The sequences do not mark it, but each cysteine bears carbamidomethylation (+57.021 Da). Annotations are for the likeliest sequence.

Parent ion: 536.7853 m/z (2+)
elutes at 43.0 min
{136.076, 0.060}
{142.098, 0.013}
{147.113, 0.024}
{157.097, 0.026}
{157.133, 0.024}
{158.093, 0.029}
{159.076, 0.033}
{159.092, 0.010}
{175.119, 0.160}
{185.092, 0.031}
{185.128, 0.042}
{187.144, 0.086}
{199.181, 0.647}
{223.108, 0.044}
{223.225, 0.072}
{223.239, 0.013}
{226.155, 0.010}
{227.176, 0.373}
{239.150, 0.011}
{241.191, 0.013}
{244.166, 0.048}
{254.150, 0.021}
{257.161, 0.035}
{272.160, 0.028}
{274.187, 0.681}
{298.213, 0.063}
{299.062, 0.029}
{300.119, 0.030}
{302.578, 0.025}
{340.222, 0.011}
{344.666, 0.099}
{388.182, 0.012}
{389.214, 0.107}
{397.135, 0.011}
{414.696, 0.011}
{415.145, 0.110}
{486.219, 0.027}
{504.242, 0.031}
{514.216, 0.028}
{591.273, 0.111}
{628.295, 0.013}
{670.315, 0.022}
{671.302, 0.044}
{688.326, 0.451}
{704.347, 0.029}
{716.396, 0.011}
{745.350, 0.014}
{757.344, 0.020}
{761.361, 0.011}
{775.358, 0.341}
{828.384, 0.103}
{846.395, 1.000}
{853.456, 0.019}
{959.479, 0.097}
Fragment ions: {"175.119": "y1", "274.187": "y2", "389.214": "y3", "504.242": "y4", "591.273": "y5", "688.326": "y6", "344.666": "y6++", "775.358": "y7", "388.182": "y7++", "846.395": "y8", "959.479": "y9", "227.176": "b2", "298.213": "b3", "158.093": "y1-NH3", "257.161": "y2-NH3", "670.315": "y6-H2O", "671.302": "y6-NH3", "757.344": "y7-H2O", "828.384": "y8-H2O", "414.696": "y8-H2O++", "199.181": "a2", "157.097": "int SP-CO", "157.133": "int LA-CO", "159.076": "int AS", "185.092": "int SP", "185.128": "int LA", "254.150": "int LAS-H2O", "272.160": "int LAS", "300.119": "int PSD", "415.145": "int PSDD", "514.216": "int PSDDV"}
Best match: LLASPSDDVR
Match confidence: 99%
Mods: none; Calculated mass: 1071.5560 Da; Precursor error: +0.0 ppm; Matched intensity: 89%; Backbone bonds with an ion: 9 of 9; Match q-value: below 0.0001; Protein: Importin subunit alpha (KK1_007046, A0A151U517); Residues: 168-177

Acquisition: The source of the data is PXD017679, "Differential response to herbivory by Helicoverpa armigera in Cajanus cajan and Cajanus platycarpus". This one is from Cajanus cajan. Recorded for this sample: material: leaf. Digestion protease: trypsin. The measurements were made on Q Exactive HF.